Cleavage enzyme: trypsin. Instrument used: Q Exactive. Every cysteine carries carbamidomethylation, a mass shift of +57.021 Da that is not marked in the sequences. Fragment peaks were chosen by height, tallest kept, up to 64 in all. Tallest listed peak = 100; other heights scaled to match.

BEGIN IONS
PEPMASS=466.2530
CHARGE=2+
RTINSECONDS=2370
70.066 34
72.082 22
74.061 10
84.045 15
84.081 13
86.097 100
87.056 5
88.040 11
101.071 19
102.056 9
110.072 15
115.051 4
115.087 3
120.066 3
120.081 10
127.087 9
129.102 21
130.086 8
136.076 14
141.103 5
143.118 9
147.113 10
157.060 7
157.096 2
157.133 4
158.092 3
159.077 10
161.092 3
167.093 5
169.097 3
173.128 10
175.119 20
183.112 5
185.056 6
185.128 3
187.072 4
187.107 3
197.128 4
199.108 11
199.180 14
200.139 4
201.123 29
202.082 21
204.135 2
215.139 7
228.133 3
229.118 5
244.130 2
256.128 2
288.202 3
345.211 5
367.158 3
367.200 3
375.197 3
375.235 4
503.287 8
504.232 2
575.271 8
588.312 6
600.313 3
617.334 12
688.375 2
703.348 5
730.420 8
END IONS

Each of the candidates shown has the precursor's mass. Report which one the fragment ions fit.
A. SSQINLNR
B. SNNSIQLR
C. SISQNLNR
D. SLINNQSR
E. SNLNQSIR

Candidate E. Matched b and y ions by option: 1 for A, 4 for B, 2 for C, 2 for D and 7 for E.

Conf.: secure
Fragment annotation:
  86.097 imm(L/I)
  202.082 b(2)+
  175.119 y(1)+
  101.071 imm(Q)
  84.045 imm(Q-NH3)
  617.334 y(5)+
  730.420 y(6)+
  503.287 y(4)+
  185.056 b(2)-NH3+
  87.056 imm(N)
  375.235 y(3)+
  288.202 y(2)+
  600.313 y(5)-NH3+
  158.092 y(1)-NH3+